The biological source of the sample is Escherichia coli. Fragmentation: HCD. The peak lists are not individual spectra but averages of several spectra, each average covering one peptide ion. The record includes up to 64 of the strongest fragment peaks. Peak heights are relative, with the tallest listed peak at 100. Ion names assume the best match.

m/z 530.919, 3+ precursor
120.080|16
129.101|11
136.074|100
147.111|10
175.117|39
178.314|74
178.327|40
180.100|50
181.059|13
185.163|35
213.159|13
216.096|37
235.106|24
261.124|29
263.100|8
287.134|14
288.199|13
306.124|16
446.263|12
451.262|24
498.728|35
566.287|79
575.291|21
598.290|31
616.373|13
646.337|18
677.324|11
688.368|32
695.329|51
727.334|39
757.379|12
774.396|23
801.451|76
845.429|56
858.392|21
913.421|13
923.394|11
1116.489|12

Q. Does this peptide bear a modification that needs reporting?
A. Modifications to report: none.

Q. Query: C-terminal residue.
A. Arginine (R)

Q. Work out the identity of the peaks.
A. [(120.080, "imm F"), (136.074, "imm Y"), (175.117, "y(1)"), (185.163, "a(2)"), (213.159, "b(2)"), (288.199, "y(2)"), (451.262, "y(3)"), (566.287, "y(4)"), (677.324, "y(5)-H2O"), (695.329, "y(5)"), (858.392, "y(6)"), (1116.489, "y(9)")]

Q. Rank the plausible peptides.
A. VIDFSGNYEDYLR
Reliability: secure, 99%

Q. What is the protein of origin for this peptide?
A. Probable ATP-binding protein YbiT (ybiT, P0A9U3), residues 513 to 525.

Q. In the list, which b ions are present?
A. b2.

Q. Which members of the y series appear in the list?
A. y1, y2, y3, y4, y5, y6 and y9.